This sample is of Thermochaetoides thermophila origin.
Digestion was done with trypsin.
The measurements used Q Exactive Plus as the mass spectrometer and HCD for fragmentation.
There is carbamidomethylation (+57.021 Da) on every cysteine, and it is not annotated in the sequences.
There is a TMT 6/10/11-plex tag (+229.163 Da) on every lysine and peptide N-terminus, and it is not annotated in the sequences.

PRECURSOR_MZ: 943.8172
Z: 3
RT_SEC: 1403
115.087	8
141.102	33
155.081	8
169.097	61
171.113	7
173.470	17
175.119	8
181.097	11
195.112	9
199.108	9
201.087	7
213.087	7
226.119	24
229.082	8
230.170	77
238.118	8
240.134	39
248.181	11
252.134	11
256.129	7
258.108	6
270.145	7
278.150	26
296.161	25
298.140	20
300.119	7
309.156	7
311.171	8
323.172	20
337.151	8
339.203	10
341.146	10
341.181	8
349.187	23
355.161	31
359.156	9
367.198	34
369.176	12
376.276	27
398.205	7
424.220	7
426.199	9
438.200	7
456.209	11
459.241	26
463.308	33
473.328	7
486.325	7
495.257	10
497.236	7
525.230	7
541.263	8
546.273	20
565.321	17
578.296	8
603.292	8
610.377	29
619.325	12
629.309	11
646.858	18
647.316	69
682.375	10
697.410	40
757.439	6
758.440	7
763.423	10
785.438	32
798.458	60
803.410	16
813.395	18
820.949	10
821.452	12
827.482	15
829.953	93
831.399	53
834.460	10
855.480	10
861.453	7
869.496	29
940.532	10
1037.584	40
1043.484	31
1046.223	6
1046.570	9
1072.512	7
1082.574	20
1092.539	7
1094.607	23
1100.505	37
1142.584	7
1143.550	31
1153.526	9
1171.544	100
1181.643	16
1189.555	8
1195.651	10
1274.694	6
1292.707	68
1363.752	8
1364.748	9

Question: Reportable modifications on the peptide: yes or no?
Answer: Yes (deamidation on N8).

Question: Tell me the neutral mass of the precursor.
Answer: 2828.430 Da, obtained as 3 × (m/z − 1.00728).

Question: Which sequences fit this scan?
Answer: NDSTPSPN(deam)GAPPTAPTGPAATSFSK
How sure: very high

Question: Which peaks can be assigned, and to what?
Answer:
* 376.276 = y1
* 463.308 = y2
* 610.377 = y3
* 697.410 = y4
* 798.458 = y5
* 869.496 = y6
* 940.532 = y7
* 1037.584 = y8
* 1094.607 = y9
* 1195.651 = y10
* 1292.707 = y11
* 646.858 = y11²⁺
* 1363.752 = y12
* 682.375 = y12²⁺
* 829.953 = y15²⁺
* 1142.584 = y22²⁺
* 459.241 = b2
* 546.273 = b3
* 647.316 = b4
* 831.399 = b6
* 1043.484 = b8
* 1100.505 = b9
* 1171.544 = b10
* 1274.694 = y11-H2O
* 820.949 = y15-H2O²⁺
* 629.309 = b4-H2O
* 813.395 = b6-H2O
* 1153.526 = b10-H2O
* 619.325 = a4
* 803.410 = a6
* 1072.512 = a9
* 1143.550 = a10
* 141.102 = int(AP-CO)
* 155.081 = int(GP)
* 169.097 = int(AP)
* 171.113 = int(TP-CO)
* 181.097 = int(TP-H2O)
* 195.112 = int(PP)
* 199.108 = int(TP)
* 213.087 = int(PN(deam))
* 226.119 = int(GAP)
* 238.118 = int(PTG-H2O)
* 240.134 = int(PAA)
* 252.134 = int(PTA-H2O)
* 256.129 = int(PTG)
* 270.145 = int(PTA)
* 278.150 = int(PPT-H2O)
* 296.161 = int(PPT)
* 300.119 = int(SPN(deam))
* 323.172 = int(GAPP)
* 341.146 = int(PN(deam)GA)
* 341.181 = int(PAAT)
* 367.198 = int(APPT)
* 424.220 = int(PTGPA)
* 438.200 = int(PN(deam)GAP)
* 495.257 = int(PTGPAA)
* 525.230 = int(PSPN(deam)GA)
* 230.170 = tag ion
* 821.452 = y15-H2O²⁺ 13C
* 1364.748 = y12 13C

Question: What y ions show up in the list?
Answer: y1, y2, y3, y4, y5, y6, y7, y8, y9, y10, y11, y12, y15 and y22.

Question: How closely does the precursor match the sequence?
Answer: The computed m/z is 943.8151; the error is therefore +2.2 ppm.

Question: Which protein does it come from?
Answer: RRM domain-containing protein (CTHT_0071590, G0SFP4, Chaetomium thermophilum), residues 134 to 158.